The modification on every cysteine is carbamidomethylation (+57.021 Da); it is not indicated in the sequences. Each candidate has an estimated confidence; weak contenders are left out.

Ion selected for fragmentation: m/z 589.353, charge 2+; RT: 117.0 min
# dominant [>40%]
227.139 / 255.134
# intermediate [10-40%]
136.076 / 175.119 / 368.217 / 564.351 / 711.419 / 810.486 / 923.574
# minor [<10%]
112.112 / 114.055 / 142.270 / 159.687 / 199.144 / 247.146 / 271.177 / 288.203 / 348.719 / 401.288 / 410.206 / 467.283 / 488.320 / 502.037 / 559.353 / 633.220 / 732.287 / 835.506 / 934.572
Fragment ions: a1 at 112.112, immonium Y at 136.076, y1 at 175.119, a2 at 227.139, int(VF) at 247.146, b2 at 255.134, y2-17 at 271.177, y2 at 288.203, b3 at 368.217, y3 at 401.288, int(VFY) at 410.206, b4 at 467.283, y4 at 564.351, y5 at 711.419, y6 at 810.486, y7 at 923.574
Peptide matches:
1. [Delta:H(2)C(2)]-LDIVFYLLR: 85%
Mods: an acetaldehyde adduct on the N-terminus
Calculated monoisotopic mass: 1176.6907 Da
Share of listed intensity explained: 88%
Bonds covered: 7 of 8
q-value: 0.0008
Source protein: 26S proteasome non-ATPase regulatory subunit 6 (PSMD6, Q15008)
Order not shown by the fragments: L1-D2

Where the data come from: The sample was taken from Homo sapiens. Experimental condition: strain: HCT116; material: cells; genotype: PSMD6-EGFP-3xFLAG knock-in (homozygous); treatment: formaldehyde cross-linking 0.2%; extract: anti-FLAG pull-down, FLAG peptide elution. Digestion: trypsin. Mass spectrometer: Q Exactive. Fragmentation method: HCD.